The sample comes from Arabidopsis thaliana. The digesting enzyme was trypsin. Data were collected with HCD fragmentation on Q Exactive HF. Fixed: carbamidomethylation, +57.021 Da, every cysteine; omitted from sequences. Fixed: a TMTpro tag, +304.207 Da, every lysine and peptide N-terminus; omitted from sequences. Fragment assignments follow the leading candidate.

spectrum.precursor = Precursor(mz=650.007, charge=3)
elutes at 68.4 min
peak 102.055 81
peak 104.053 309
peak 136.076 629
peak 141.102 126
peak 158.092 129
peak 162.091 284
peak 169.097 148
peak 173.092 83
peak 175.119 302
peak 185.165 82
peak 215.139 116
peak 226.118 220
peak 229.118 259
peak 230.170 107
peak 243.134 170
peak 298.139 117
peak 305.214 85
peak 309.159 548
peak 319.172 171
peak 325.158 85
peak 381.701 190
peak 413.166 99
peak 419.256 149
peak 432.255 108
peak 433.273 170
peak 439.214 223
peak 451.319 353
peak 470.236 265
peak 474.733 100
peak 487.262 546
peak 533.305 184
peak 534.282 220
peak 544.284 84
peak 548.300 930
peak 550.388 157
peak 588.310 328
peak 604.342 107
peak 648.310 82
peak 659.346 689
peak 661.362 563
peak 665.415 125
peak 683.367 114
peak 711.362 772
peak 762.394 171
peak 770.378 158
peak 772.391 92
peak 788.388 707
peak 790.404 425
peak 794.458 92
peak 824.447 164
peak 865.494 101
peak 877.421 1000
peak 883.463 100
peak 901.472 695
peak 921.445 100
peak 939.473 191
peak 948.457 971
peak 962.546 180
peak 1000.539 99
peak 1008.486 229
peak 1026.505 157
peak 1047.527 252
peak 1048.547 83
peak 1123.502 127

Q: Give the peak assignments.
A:
* 175.119 = y1
* 487.262 = y4
* 588.310 = y5
* 659.346 = y6
* 788.388 = y7
* 901.472 = y8
* 1000.539 = y9
* 419.256 = b1
* 534.282 = b2
* 762.394 = b4
* 877.421 = b5
* 948.457 = b6
* 1047.527 = b7
* 158.092 = y1-NH3
* 470.236 = y4-NH3
* 770.378 = y7-H2O
* 883.463 = y8-H2O
* 173.092 = int(AT)
* 215.139 = int(LE-CO)
* 226.118 = int(PQ)
* 229.118 = int(DL)
* 243.134 = int(LE)
* 102.055 = E immonium
* 305.214 = intact tag

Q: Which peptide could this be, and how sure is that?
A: NDDLDAVLEATPQSR 0.90

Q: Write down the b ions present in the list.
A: b1, b2, b4, b5, b6 and b7.